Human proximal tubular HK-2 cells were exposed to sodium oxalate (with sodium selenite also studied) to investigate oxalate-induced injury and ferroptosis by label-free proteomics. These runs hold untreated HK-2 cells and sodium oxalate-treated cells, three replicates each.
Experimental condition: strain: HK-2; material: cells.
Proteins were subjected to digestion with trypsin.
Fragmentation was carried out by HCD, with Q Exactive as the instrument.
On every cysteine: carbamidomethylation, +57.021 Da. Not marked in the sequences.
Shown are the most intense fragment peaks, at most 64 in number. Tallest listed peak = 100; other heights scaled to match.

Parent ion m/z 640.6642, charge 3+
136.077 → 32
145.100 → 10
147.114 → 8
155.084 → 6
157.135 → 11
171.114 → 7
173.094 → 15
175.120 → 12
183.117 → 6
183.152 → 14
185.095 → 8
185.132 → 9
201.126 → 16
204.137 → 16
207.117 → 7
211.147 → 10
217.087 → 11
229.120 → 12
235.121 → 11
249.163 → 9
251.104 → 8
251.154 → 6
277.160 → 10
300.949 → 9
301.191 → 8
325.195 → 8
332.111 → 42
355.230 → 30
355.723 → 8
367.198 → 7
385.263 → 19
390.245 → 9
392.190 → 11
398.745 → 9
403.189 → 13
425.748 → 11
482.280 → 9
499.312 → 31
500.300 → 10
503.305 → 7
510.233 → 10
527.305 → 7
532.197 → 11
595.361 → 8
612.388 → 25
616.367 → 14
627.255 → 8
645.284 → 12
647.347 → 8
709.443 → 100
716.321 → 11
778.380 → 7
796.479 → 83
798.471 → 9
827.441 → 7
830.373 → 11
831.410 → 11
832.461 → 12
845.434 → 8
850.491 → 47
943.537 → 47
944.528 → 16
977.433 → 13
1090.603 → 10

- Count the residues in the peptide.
  17 residues.

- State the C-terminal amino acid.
  R = arginine.

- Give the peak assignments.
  {"175.120": "y(1)", "385.263": "y(3)", "499.312": "y(4)", "612.388": "y(5)", "709.443": "y(6)", "355.230": "y(6) 2+", "796.479": "y(7)", "398.745": "y(7) 2+", "943.537": "y(8)", "1090.603": "y(9)", "173.094": "b(2)", "532.197": "b(5)", "645.284": "b(6)", "716.321": "b(7)", "830.373": "b(8)", "977.433": "b(9)", "482.280": "y(4)-NH3", "595.361": "y(5)-NH3", "155.084": "b(2)-H2O", "627.255": "b(6)-H2O", "145.100": "a(2)", "157.135": "internal IA-CO", "183.152": "internal PL-CO", "185.095": "internal SP", "185.132": "internal IA", "201.126": "internal DI-CO", "211.147": "internal PL", "229.120": "internal DI"}

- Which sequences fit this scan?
  ATEN(deam)DIANFFSPLNPIR
Confidence: 0.95

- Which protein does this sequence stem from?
  Heterogeneous nuclear ribonucleoprotein H3 (HNRNPH3, P31942), residues 206 to 222.

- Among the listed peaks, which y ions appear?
  y1, y3, y4, y5, y6, y7, y8 and y9.

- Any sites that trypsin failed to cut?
  No, none.

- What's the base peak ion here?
  The m/z 709.443 peak is y(6), meaning the last 6 residues (PLNPIR), charge 1+.